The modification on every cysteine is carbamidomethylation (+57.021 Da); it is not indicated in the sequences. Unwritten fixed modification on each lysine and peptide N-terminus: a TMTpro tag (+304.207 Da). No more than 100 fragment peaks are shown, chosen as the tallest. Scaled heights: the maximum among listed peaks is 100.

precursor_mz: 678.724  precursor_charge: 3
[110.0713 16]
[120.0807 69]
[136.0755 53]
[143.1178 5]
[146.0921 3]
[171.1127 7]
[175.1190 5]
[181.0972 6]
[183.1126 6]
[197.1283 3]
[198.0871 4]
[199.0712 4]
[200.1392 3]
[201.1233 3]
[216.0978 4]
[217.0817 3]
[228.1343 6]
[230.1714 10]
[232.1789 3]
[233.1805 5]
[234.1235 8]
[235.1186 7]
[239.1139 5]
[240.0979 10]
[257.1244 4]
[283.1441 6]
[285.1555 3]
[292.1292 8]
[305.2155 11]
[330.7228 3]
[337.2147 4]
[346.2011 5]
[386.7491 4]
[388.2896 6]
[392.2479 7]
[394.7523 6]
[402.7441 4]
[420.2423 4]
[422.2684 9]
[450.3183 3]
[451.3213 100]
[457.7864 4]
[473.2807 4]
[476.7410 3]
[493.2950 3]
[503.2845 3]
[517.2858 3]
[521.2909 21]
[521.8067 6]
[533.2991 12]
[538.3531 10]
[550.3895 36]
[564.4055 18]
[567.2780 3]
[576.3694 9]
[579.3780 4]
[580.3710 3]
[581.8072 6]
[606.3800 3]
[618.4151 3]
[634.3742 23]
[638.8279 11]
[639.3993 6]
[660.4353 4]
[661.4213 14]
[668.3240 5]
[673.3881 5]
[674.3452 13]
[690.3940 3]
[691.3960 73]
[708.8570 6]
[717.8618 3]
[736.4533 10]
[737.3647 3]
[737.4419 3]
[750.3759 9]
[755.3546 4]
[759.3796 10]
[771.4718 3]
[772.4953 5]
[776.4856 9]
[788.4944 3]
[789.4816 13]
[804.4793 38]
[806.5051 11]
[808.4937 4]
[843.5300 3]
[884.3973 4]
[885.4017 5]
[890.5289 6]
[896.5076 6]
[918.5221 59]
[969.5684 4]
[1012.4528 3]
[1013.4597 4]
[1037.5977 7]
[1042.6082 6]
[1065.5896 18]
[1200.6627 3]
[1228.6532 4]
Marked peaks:
y1 +K	451.3213
y2 +V	550.3895
y4 +QQ	806.5051
y5 +Y	969.5684
b1 +S	392.2479
b2 +E	521.2909
b3 +L	634.3742
b4 +G	691.3960
b5 +L	804.4793
b6 +N	918.5221
b7 +F	1065.5896
b8 +Y	1228.6532
y3-H2O	660.4353
y3-NH3	661.4213
y4-H2O	788.4944
y4-NH3	789.4816
b2-H2O	503.2845
b4-H2O	673.3881
a2	493.2950
a3	606.3800
a5	776.4856
a6	890.5289
a7	1037.5977
a8	1200.6627
int(LG-CO)	143.1178
int(LG)	171.1127
int(LN-CO)	200.1392
int(LN)	228.1343
int(QQ)	257.1244
int(GLN)	285.1555
int(YQ)	292.1292
imm F	120.0807
imm Y	136.0755
cleaved tag	305.2155
Plausible peptides: {"SELGLNFYQQVK": "almost certain"}
Modified residues: only the fixed ones
Elemental formula: C81[13C]14H150N18[15N]4O26
Calculated mass: 2033.1443 Da
Intensity explained: 63%
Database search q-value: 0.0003
Protein: Zinc finger protein 277 (ZNF277, Q9NRM2)
Species: Homo sapiens
Neutral mass: 2033.150 Da
Order taken from the database: none

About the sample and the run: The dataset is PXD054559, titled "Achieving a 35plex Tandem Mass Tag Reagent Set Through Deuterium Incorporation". The biological material was derived from Homo sapiens. Sample details: material: cells. The proteins had been digested by trypsin. These are HCD spectra.